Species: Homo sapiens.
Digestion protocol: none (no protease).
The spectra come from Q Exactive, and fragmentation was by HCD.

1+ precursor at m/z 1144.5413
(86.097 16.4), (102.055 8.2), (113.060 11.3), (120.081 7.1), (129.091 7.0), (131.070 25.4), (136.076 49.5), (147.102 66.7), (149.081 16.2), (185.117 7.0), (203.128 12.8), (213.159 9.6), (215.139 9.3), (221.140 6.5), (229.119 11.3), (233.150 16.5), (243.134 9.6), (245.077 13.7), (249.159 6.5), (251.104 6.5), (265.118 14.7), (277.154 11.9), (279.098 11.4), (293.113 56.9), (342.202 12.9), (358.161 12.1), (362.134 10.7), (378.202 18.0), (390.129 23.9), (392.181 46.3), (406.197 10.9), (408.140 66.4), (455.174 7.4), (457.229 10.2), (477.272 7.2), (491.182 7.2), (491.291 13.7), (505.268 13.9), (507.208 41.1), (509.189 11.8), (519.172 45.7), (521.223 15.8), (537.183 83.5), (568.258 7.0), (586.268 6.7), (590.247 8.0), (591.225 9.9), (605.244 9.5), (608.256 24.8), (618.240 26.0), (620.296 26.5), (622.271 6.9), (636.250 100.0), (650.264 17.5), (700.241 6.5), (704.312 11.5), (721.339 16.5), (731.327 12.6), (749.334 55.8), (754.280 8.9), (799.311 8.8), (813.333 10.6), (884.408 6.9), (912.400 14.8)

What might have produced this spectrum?
EDYEVLYTI, firm

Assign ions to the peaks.
233.150: y2
245.077: b2
408.140: b3
537.183: b4
636.250: b5
749.334: b6
912.400: b7
215.139: y2-18
378.202: y3-18
491.291: y4-18
519.172: b4-18
618.240: b5-18
731.327: b6-18
102.055: a1
509.189: a4
608.256: a5
721.339: a6
884.408: a7
213.159: internal-VL
229.119: internal-EV
249.159: internal-LY-28
251.104: internal-DY-28
265.118: internal-YT
277.154: internal-LY
279.098: internal-DY
293.113: internal-YE
342.202: internal-EVL
392.181: internal-YEV
477.272: internal-VLYT
505.268: internal-YEVL
507.208: internal-DYEV
86.097: Imm-L/I
136.076: Imm-Y

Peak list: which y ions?
y2.

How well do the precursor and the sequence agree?
Theoretical m/z 1144.5408; mass error +0.4 ppm.

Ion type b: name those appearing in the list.
b2, b3, b4, b5, b6 and b7.

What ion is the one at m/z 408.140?
Identity of m/z 408.140: b3 - the first 3 residues (EDY), charge 1+.